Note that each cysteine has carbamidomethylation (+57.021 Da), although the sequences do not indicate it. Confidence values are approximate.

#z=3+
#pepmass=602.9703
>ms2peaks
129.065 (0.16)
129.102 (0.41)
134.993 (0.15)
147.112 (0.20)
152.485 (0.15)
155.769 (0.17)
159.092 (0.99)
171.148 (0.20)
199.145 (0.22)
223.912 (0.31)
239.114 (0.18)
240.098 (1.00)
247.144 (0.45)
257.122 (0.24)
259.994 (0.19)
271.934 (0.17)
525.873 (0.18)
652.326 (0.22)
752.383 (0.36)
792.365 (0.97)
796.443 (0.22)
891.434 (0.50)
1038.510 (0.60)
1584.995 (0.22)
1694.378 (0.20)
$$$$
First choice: QQIWNVFVDMDRQK
Match confidence: very likely, 90%
Modified residues: none
Formula: C80H123N23O23S
Precursor mass error: +0.4 ppm
Share of listed intensity explained: 64%
From protein: Blue (type 1) copper domain-containing protein (NVIE_024190, A0A060HJE2)
Protein's organism: Nitrososphaera viennensis
Neutral mass: 1805.889 Da
Ions assigned:
129.102 y1-H2O+
147.112 y1+
159.092 immonium W
239.114 b2-H2O+
240.098 b2-NH3+
247.144 int. VF
257.122 b2+
792.365 y6+
891.434 y7+
1038.510 y8+

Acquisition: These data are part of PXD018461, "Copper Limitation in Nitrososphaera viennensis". organism=Nitrososphaera viennensis EN76. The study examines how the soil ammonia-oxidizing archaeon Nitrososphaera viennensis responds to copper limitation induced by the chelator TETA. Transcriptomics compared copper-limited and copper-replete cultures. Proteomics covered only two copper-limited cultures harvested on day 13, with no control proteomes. Experimental condition: strain: EN76; material: cells; treatment: copper limitation (TETA chelator); time: 13 days; extract: TRIzol protein extract. Proteins were proteolysed with trypsin. The experiment used Q Exactive Plus as its mass spectrometer. Where isotope peaks gave a fragment's charge, it was converted to its singly charged m/z.